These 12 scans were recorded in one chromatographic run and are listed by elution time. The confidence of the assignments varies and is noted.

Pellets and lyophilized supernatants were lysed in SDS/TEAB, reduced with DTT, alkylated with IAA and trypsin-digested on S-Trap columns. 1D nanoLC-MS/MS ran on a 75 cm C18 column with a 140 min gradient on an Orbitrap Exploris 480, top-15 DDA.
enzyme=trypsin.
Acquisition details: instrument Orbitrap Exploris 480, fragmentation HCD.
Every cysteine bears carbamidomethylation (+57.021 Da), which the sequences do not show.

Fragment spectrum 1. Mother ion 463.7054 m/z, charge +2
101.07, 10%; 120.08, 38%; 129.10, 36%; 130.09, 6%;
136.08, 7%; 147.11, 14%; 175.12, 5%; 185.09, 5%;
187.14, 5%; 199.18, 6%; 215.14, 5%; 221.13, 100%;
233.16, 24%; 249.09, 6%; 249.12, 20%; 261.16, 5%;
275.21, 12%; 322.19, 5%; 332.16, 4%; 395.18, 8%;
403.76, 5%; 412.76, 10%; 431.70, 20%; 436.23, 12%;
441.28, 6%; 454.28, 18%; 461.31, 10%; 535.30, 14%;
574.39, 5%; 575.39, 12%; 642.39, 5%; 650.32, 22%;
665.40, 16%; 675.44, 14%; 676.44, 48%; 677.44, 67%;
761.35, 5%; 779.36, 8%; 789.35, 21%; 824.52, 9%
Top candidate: M(ox)EDVNFR (99%)
Molecular formula: C38H59N11O14S; Calculated monoisotopic mass: 925.3964 Da; Mass error: -0.1 ppm
Peak labels: 175.12 (y1), 322.19 (y2), 436.23 (y3), 535.30 (y4), 650.32 (y5), 779.36 (y6), 761.35 (y6-H2O), 249.09 (a2), 431.70 (precursor-CH4SO 2+), 120.08 (immonium F)

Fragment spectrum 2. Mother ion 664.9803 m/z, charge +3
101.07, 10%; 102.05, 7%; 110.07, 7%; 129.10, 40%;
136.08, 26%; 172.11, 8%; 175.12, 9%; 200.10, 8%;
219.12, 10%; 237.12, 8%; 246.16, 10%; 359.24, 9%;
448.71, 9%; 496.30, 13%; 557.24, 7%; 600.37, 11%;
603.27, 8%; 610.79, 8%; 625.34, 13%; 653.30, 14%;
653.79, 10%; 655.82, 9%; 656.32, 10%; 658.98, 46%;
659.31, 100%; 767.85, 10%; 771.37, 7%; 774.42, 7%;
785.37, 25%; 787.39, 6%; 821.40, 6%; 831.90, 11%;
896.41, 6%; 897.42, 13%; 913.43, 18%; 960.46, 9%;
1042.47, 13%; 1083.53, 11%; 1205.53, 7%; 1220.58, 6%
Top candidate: QAMKDITYEQCEHLAR (99%)
Molecular formula: C83H133N25O28S2; Calculated monoisotopic mass: 1991.9193 Da; Mass error: -0.1 ppm
Peak labels: 175.12 (y1), 246.16 (y2), 359.24 (y3), 496.30 (y4), 625.34 (y5), 785.37 (y6), 913.43 (y7), 1042.47 (y8), 1205.53 (y9), 603.27 (y9 2+), 653.79 (y10 2+), 767.85 (y12 2+), 831.90 (y13 2+), 897.42 (y14 2+), 200.10 (b2), 896.41 (y7-NH3), 448.71 (y7-NH3 2+), 557.24 (b5-NH3), 771.37 (b7-NH3), 101.07 (a1), 172.11 (a2), 658.98 (precursor-H2O 3+), 659.31 (precursor-NH3 3+), 102.05 (immonium E), 110.07 (immonium H), 136.08 (immonium Y)

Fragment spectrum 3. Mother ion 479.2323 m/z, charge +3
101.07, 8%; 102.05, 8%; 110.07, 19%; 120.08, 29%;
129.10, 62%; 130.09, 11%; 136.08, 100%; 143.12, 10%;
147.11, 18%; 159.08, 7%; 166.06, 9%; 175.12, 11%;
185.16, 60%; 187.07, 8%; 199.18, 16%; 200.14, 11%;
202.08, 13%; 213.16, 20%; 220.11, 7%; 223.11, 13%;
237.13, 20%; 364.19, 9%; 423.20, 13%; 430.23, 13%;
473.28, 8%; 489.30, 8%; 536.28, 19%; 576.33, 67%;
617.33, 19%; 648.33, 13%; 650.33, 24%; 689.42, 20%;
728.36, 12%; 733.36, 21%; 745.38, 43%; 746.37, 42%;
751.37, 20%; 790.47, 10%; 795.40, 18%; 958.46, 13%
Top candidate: YSNLYFNDSKGK (90%)
Molecular formula: C65H94N16O21; Calculated monoisotopic mass: 1434.6779 Da; Mass error: -2.0 ppm
Peak labels: 147.11 (y1), 648.33 (y6), 795.40 (y7), 958.46 (y8), 536.28 (y9 2+), 129.10 (y1-H2O), 130.09 (y1-NH3), 223.11 (a2), 120.08 (immonium F), 136.08 (immonium Y)

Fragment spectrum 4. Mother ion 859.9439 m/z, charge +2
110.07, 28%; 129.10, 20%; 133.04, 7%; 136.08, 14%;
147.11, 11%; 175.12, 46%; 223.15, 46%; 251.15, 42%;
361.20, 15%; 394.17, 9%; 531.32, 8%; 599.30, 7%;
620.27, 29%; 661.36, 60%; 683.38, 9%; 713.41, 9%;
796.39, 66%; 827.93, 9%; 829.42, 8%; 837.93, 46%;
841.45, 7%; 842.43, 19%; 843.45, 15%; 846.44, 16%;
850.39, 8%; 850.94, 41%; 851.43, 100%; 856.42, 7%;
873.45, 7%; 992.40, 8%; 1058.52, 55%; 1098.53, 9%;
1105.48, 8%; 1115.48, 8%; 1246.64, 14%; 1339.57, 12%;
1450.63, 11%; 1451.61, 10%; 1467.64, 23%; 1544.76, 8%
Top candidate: RSAGTPIYPDANSTLR (90%)
Molecular formula: C73H119N23O25; Calculated monoisotopic mass: 1717.8747 Da; Mass error: -0.9 ppm
Peak labels: 175.12 (y1), 661.36 (y6), 873.45 (y8), 1246.64 (y11), 683.38 (b7), 846.44 (b8), 1058.52 (b10), 1544.76 (b15), 829.42 (b8-NH3), 850.94 (precursor-H2O 2+), 851.43 (precursor-NH3 2+), 136.08 (immonium Y)

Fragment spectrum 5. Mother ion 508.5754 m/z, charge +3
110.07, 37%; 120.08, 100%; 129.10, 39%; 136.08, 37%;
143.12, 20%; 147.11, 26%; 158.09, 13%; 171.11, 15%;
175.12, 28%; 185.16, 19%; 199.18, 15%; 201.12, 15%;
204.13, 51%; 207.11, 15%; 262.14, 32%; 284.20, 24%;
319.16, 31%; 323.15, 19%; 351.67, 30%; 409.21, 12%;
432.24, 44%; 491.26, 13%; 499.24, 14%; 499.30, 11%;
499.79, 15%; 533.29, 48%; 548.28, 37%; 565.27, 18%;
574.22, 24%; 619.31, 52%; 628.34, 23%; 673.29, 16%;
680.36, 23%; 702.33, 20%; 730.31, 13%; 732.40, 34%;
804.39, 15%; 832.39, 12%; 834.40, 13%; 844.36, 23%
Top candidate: YGHSEVGNFTLDGK (99%)
Molecular formula: C67H98N18O23; Calculated monoisotopic mass: 1522.7052 Da; Mass error: -0.6 ppm
Peak labels: 147.11 (y1), 204.13 (y2), 319.16 (y3), 432.24 (y4), 533.29 (y5), 680.36 (y6), 574.22 (b5), 673.29 (b6), 844.36 (b8), 129.10 (y1-H2O), 834.40 (y8-NH3), 110.07 (immonium H), 120.08 (immonium F), 136.08 (immonium Y)
Probably co-isolated: GIILAGGSATR, charge 2, m/z 508.30; its peaks: 171.11 (b2), 175.12 (y1), 284.20 (b3), 491.26 (y5), 548.28 (y6), 619.31 (y7), 732.40 (y8)

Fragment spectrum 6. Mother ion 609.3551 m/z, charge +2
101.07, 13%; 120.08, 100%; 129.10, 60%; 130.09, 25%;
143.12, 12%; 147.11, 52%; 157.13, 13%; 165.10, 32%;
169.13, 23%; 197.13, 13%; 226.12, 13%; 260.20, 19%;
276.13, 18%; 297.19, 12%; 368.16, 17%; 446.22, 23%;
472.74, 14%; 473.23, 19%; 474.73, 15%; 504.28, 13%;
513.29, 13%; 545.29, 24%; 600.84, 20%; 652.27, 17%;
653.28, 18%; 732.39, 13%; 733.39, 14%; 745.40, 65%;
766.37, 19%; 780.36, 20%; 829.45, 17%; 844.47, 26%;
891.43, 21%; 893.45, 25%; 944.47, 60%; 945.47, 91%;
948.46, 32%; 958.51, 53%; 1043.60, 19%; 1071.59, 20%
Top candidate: RVLFNDVNLK (90%)
Molecular formula: C55H92N16O15; Calculated monoisotopic mass: 1216.6928 Da; Mass error: +2.3 ppm
Peak labels: 147.11 (y1), 260.20 (y2), 745.40 (b6), 844.47 (b7), 958.51 (b8), 1071.59 (b9), 129.10 (y1-H2O), 130.09 (y1-NH3), 1043.60 (a9), 600.84 (precursor-NH3 2+), 120.08 (immonium F)

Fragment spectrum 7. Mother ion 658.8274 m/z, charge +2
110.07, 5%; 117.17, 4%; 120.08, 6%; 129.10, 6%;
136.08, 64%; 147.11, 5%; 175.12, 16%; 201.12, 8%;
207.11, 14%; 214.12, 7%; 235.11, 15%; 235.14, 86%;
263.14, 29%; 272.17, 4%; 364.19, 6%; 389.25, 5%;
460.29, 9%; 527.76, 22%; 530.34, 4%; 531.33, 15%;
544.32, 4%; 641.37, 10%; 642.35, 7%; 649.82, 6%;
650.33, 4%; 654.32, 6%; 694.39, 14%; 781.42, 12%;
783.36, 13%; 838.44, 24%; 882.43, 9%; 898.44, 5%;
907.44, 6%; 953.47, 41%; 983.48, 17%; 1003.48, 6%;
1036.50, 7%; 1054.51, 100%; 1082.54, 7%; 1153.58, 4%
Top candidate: SFVTVEYQSTR (99%)
Molecular formula: C58H89N15O20; Calculated monoisotopic mass: 1315.6408 Da; Mass error: -0.4 ppm
Peak labels: 175.12 (y1), 654.32 (y5), 783.36 (y6), 882.43 (y7), 983.48 (y8), 1082.54 (y9), 235.11 (b2), 207.11 (a2), 649.82 (precursor-H2O 2+), 120.08 (immonium F), 136.08 (immonium Y)

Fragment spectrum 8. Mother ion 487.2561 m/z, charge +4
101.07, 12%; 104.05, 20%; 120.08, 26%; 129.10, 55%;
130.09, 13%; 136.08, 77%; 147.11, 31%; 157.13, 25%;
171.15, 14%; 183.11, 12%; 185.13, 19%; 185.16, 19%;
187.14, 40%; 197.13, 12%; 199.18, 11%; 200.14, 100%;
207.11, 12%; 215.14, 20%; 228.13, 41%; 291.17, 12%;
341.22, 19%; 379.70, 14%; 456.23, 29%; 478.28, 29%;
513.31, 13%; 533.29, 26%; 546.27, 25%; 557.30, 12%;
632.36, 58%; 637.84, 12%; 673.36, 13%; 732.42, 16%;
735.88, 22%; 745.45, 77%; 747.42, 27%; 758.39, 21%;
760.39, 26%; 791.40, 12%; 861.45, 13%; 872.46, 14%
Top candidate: LAYQAGNLDKAESYFKK (45%); alternatively LAYQAGNIDKAESYFKK (45%)
Peak labels under the best match: 147.11 (y1), 872.46 (y7), 735.88 (y13 2+), 185.13 (b2), 129.10 (y1-H2O), 130.09 (y1-NH3), 791.40 (y14-NH3 2+), 157.13 (a2), 101.07 (immonium Q), 120.08 (immonium F), 136.08 (immonium Y)

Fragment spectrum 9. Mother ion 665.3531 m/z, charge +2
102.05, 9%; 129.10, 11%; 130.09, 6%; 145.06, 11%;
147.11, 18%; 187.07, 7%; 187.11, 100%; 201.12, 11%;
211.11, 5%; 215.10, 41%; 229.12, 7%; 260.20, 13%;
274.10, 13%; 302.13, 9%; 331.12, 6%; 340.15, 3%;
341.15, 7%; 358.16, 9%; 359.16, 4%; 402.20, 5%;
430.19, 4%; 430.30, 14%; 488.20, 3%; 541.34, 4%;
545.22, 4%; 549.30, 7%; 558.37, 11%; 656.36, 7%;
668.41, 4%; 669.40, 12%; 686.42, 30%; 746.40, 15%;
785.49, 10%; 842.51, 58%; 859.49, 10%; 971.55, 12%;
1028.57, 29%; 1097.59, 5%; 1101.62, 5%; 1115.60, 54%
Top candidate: DVSGEGVQQGLLK (99%)
Molecular formula: C56H96N16O21; Calculated monoisotopic mass: 1328.6936 Da; Mass error: -1.5 ppm
Peak labels: 147.11 (y1), 260.20 (y2), 430.30 (y4), 686.42 (y6), 785.49 (y7), 842.51 (y8), 971.55 (y9), 1028.57 (y10), 1115.60 (y11), 215.10 (b2), 302.13 (b3), 359.16 (b4), 488.20 (b5), 545.22 (b6), 129.10 (y1-H2O), 130.09 (y1-NH3), 541.34 (y5-NH3), 669.40 (y6-NH3), 1097.59 (y11-H2O), 549.30 (y11-H2O 2+), 341.15 (b4-H2O), 187.11 (a2), 145.06 (SG internal), 187.07 (GE internal), 274.10 (SGE internal), 331.12 (SGEG internal), 102.05 (immonium E)

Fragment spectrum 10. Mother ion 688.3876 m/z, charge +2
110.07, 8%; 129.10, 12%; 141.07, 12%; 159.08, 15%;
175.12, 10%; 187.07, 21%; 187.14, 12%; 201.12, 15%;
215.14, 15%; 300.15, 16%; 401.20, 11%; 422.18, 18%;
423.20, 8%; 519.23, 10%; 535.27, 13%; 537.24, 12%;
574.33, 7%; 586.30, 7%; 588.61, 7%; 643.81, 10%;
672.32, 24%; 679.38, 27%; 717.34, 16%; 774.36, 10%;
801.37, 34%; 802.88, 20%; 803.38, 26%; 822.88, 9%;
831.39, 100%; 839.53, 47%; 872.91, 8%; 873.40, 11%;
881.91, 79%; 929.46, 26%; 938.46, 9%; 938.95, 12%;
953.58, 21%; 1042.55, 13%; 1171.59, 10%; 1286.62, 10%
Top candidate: EVGHNPVLLLER (90%)
Molecular formula: C61H102N18O18; Calculated monoisotopic mass: 1374.7619 Da; Mass error: -0.9 ppm
Peak labels: 175.12 (y1), 839.53 (y7), 953.58 (y8), 574.33 (y10 2+), 423.20 (b4), 537.24 (b5), 519.23 (b5-H2O), 201.12 (a2), 679.38 (precursor-H2O 2+), 110.07 (immonium H)
Probably co-isolated: ADLTGGNFDELKEHICSR, charge 3, m/z 687.99; its peaks: 187.07 (b2), 300.15 (b3), 401.20 (b4), 422.18 (y3), 535.27 (y4), 672.32 (y5), 801.37 (y6), 929.46 (y7), 1042.55 (y8), 1171.59 (y9)

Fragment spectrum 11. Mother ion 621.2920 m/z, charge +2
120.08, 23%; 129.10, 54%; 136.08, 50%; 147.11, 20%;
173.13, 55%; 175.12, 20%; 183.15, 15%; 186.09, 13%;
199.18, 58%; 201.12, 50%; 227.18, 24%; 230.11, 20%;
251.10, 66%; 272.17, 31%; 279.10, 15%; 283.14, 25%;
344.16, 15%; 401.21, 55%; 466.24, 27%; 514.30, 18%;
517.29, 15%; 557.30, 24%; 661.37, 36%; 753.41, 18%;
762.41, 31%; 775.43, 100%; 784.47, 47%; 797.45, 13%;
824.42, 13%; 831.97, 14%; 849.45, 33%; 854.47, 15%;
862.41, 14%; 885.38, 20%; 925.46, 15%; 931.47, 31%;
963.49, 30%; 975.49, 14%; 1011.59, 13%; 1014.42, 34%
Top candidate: DYNSTFIPER (99%)
Molecular formula: C55H80N14O19; Calculated monoisotopic mass: 1240.5724 Da; Mass error: -2.4 ppm
Peak labels: 175.12 (y1), 401.21 (y3), 514.30 (y4), 661.37 (y5), 762.41 (y6), 849.45 (y7), 963.49 (y8), 279.10 (b2), 251.10 (a2), 120.08 (immonium F), 136.08 (immonium Y)

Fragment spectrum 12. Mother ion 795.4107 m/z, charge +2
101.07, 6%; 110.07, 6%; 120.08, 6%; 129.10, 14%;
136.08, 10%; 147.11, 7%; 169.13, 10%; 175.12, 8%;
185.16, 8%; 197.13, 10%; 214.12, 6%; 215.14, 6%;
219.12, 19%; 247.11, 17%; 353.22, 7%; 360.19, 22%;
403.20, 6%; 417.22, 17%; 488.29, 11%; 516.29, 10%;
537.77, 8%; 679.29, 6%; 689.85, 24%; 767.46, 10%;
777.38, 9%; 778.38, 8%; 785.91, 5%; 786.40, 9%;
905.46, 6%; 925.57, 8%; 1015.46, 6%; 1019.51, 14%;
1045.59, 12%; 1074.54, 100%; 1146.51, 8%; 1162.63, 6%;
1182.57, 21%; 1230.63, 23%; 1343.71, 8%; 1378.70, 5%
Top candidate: M(ox)VIGVPSGSTEVELR (90%)
Molecular formula: C67H116N18O24S; Calculated monoisotopic mass: 1588.8131 Da; Mass error: -3.9 ppm
Peak labels: 175.12 (y1), 1074.54 (y10), 537.77 (y10 2+), 1230.63 (y12), 1343.71 (y13), 247.11 (b2), 360.19 (b3), 417.22 (b4), 516.29 (b5), 353.22 (b4-CH4SO), 219.12 (a2), 488.29 (a5), 786.40 (precursor-H2O 2+), 169.13 (VP-CO internal), 197.13 (VP internal)